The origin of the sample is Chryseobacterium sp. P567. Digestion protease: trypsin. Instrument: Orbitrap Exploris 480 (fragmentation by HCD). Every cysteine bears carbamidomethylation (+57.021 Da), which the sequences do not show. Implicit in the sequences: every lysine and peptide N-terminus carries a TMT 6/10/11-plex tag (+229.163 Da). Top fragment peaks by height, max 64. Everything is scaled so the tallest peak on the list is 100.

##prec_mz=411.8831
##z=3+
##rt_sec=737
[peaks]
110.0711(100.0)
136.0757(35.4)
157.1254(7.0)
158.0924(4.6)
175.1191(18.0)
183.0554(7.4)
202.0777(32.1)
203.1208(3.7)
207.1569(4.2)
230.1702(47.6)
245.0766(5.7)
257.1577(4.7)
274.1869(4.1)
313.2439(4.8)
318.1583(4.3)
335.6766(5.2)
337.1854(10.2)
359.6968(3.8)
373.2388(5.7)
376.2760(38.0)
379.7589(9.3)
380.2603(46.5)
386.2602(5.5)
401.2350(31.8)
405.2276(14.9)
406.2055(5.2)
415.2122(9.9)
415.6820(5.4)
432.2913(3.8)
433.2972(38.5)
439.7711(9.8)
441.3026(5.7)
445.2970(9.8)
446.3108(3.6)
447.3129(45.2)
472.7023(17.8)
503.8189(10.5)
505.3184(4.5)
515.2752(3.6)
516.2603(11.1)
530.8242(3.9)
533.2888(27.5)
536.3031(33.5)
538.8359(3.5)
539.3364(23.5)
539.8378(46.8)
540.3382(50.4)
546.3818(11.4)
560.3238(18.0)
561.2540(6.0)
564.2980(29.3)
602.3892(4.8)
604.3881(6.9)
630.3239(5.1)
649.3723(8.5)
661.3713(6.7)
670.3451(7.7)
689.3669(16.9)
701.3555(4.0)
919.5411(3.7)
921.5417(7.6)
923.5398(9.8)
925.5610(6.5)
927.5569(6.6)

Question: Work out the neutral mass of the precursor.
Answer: The calculation (m/z − 1.00728) × 3 returns 1232.627 Da.

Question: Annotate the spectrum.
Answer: 175.1191 = y1; 274.1869 = y2; 405.2276 = y3; 203.1208 = y3^2; 533.2888 = y4; 670.3451 = y5; 335.6766 = y5^2; 401.2350 = b2; 564.2980 = b3; 701.3555 = b4; 415.2122 = b5^2; 158.0924 = y1-17; 257.1577 = y2-17; 515.2752 = y4-18; 516.2603 = y4-17; 373.2388 = a2; 536.3031 = a3; 406.2055 = prec-17^3; 110.0711 = H immonium; 136.0757 = Y immonium; 230.1702 = tag ion

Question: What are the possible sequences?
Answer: GNYHQMVR
Estimated probability: 99%